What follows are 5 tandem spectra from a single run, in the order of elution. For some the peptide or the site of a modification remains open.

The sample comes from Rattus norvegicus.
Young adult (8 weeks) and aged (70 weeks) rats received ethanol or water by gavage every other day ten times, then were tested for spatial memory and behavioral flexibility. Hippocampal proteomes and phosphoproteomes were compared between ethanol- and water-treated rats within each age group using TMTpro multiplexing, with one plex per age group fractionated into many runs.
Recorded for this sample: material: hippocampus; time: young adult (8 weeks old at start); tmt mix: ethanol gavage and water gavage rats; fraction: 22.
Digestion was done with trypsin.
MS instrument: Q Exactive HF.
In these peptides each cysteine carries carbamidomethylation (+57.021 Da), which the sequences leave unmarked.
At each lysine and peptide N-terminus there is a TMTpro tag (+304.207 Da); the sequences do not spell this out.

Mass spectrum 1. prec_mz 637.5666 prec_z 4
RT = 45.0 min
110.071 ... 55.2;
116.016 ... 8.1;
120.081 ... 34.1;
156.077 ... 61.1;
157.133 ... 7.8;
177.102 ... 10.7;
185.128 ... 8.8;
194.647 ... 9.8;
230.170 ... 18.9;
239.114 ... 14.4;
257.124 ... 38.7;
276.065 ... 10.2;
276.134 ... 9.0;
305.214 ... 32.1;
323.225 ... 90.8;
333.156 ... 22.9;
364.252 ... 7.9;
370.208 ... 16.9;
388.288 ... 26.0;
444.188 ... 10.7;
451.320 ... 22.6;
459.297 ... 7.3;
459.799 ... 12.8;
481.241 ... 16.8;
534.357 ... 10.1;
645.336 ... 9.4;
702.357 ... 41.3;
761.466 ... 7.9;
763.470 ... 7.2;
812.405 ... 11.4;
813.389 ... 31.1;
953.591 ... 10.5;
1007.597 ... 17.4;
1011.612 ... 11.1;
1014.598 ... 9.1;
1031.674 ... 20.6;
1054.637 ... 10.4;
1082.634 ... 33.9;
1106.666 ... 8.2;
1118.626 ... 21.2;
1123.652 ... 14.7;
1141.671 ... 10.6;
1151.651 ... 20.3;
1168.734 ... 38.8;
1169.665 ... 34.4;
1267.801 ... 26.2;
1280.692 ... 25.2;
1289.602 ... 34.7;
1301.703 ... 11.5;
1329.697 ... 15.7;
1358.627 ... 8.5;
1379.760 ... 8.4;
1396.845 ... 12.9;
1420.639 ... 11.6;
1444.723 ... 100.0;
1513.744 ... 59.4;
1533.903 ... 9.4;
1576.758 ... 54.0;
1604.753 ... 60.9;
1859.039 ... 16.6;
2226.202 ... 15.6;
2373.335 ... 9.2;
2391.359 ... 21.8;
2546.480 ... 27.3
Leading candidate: KESESCDCLQGFQLTH
Chance of being right: 0.99
Next best: -
Modified residues: only the fixed ones | Precursor error: -0.7 ppm | Cleavage: one end was not made by the enzyme
Fragment ions:
- y1, 156.077
- y2, 257.124
- y3, 370.208
- y5, 645.336
- y6, 702.357
- b3, 953.591
- b4, 1082.634
- b5, 1169.665
- b6, 1329.697
- b7, 1444.723
- b8, 1604.753
- y2-H2O, 239.114
- y4-NH3, 481.241
- y7-H2O, 812.405
- y7-NH3, 813.389
- b5-H2O, 1151.651
- a4, 1054.637
- a5, 1141.671
- a6, 1301.703
- a8, 1576.758
- int. CD, 276.065
- int. FQ, 276.134
- int. QGF, 333.156
- immonium H, 110.071
- immonium F, 120.081
- cleaved tag, 305.214

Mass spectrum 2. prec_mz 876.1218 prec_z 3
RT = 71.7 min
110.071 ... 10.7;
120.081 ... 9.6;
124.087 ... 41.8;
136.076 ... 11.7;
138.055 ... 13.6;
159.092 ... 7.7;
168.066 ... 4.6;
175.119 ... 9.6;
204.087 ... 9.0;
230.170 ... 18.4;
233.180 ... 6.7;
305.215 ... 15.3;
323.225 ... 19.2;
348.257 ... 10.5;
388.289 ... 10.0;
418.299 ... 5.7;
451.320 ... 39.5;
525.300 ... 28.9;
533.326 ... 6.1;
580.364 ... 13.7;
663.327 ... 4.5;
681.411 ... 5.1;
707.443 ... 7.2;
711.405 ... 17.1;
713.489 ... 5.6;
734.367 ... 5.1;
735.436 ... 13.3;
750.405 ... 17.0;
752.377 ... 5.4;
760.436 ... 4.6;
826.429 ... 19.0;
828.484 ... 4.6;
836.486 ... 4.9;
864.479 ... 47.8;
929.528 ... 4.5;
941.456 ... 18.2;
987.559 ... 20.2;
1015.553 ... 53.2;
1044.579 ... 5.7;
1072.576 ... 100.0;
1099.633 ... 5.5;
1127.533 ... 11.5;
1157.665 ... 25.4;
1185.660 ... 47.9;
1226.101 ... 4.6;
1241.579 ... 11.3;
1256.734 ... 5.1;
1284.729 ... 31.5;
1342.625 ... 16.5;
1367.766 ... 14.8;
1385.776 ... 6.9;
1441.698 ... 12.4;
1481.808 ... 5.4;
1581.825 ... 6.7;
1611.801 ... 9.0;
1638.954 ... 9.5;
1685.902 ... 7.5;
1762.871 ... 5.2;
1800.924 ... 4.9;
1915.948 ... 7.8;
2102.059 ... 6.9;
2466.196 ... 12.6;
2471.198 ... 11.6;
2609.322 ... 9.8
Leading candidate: unidentified

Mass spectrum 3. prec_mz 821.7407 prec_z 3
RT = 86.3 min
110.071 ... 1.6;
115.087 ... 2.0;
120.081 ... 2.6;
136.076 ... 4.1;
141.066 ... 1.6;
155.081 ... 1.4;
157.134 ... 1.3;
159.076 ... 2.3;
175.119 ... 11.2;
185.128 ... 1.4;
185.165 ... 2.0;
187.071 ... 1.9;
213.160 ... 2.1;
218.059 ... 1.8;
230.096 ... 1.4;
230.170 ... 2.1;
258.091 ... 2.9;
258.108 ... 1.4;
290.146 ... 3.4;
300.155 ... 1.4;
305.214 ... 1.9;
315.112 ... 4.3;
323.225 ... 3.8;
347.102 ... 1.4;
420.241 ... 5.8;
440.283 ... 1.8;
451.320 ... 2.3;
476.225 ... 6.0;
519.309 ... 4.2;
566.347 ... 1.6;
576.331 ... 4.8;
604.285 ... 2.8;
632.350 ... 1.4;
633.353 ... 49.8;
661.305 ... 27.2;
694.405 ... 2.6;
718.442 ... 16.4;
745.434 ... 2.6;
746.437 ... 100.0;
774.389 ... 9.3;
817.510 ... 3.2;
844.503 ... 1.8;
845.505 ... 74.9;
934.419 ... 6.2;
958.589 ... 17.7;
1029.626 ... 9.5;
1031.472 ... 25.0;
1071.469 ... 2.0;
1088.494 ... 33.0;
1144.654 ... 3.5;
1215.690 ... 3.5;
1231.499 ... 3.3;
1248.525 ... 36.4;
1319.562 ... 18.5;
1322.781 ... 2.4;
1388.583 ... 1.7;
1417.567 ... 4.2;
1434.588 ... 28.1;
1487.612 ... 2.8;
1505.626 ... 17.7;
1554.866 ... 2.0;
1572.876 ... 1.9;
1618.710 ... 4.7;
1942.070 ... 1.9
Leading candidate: DVGGIVLAN(deam)ACGPCIGQWDR
Chance of being right: 0.99
Next best: -
Modified residues: deamidation on N9 | Precursor error: -0.2 ppm
Fragment ions:
- y1, 175.119
- y2, 290.146
- y3, 476.225
- y4, 604.285
- y5, 661.305
- y6, 774.389
- y7, 934.419
- y8, 1031.472
- y9, 1088.494
- y10, 1248.525
- y11, 1319.562
- y12, 1434.588
- y13, 1505.626
- y14, 1618.710
- b1, 420.241
- b2, 519.309
- b3, 576.331
- b4, 633.353
- b5, 746.437
- b6, 845.505
- b7, 958.589
- b8, 1029.626
- b9, 1144.654
- b10, 1215.690
- y9-NH3, 1071.469
- y10-NH3, 1231.499
- y12-NH3, 1417.567
- y13-H2O, 1487.612
- a5, 718.442
- a6, 817.510
- int. GP, 155.081
- int. LA-CO, 157.134
- int. AN(deam)-CO, 159.076
- int. LA, 185.128
- int. IV-CO, 185.165
- int. AN(deam), 187.071
- int. IV, 213.160
- int. CG, 218.059
- int. PC-CO, 230.096
- int. PC, 258.091
- int. AN(deam)A, 258.108
- int. LAN(deam), 300.155
- int. CGP, 315.112
- int. N(deam)AC, 347.102
- cleaved tag, 305.214

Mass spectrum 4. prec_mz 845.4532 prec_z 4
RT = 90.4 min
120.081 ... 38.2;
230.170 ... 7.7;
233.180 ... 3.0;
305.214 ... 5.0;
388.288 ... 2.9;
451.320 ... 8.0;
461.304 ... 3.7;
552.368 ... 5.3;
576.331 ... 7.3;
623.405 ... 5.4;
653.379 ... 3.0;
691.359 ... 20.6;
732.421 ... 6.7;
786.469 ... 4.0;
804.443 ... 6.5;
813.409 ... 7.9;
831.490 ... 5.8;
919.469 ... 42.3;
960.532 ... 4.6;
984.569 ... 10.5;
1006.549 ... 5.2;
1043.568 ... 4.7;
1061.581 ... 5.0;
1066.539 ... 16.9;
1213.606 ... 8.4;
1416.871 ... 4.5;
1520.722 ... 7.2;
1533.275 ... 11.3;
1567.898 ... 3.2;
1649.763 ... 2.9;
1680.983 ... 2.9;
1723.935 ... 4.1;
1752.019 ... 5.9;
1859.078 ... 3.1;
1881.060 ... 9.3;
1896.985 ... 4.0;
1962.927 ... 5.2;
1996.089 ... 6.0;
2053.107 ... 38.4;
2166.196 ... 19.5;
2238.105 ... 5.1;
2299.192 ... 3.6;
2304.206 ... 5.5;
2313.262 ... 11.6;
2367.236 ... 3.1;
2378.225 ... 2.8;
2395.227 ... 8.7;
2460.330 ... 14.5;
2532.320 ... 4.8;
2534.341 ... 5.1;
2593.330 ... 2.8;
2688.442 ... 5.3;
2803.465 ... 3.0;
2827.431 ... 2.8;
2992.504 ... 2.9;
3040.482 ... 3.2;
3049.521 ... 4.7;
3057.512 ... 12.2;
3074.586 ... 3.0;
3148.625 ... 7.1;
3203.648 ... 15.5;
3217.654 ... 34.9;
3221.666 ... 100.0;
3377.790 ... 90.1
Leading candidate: no confident match

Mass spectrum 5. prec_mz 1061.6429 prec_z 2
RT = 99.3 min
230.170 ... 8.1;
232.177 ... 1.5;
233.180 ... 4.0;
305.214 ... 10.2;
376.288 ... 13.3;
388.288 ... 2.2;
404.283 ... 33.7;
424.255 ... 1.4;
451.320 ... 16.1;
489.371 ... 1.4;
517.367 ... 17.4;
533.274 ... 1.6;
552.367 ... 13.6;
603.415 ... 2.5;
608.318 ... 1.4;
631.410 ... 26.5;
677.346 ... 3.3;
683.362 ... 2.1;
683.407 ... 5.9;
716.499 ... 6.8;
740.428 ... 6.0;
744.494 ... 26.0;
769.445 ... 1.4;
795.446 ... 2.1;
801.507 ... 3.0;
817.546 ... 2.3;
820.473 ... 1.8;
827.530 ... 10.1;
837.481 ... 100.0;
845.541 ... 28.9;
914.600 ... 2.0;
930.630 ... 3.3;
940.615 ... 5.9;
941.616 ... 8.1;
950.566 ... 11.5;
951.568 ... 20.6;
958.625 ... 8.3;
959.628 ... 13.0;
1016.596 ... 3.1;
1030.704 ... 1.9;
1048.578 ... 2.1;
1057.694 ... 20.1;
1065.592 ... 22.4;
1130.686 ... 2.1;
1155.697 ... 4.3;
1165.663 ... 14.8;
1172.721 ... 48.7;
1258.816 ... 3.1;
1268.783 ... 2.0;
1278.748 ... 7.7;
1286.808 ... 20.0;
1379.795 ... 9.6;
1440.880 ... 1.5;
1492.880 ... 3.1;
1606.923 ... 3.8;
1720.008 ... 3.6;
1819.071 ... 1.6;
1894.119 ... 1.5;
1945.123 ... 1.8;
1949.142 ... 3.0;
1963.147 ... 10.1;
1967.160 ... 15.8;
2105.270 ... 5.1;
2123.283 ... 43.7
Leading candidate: VLNLTLVDLPGMTK
Chance of being right: 0.99
Next best: -
Modified residues: only the fixed ones | Precursor error: -0.8 ppm | Cleavage: one end was not made by the enzyme
Fragment ions:
- y1, 451.320
- y2, 552.367
- y3, 683.407
- y4, 740.428
- y5, 837.481
- y6, 950.566
- y7, 1065.592
- b1, 404.283
- b2, 517.367
- b3, 631.410
- b4, 744.494
- b5, 845.541
- b6, 958.625
- b7, 1057.694
- b8, 1172.721
- b5-H2O, 827.530
- b6-H2O, 940.615
- b8-NH3, 1155.697
- b9-NH3, 1268.783
- a1, 376.288
- a2, 489.371
- a3, 603.415
- a4, 716.499
- a5, 817.546
- a6, 930.630
- cleaved tag, 305.214